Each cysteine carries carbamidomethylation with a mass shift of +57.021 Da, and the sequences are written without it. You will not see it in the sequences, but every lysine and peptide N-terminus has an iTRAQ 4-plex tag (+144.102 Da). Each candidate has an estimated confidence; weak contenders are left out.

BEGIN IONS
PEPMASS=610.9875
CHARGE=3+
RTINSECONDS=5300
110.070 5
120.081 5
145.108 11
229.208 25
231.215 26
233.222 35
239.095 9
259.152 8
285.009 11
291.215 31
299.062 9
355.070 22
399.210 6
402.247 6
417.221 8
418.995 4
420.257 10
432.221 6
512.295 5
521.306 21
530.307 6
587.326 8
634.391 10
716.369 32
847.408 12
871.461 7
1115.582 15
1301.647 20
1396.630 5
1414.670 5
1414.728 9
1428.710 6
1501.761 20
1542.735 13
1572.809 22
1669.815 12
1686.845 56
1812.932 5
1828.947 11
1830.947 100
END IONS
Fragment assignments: -
Candidate peptides: unknown
Neutral mass: 1829.941 Da

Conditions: Organism: Neisseria gonorrhoeae. Sample conditions: material: cells; medium: GC agar; time: 20 h growth; extract: whole-cell lysate, tryptic peptides; itraq channels: reference strain ATCC 49226 (114) and three cephalosporin-resistant clinical isolates (115, 116, 117). Protease: trypsin. MS/MS acquired on Q Exactive.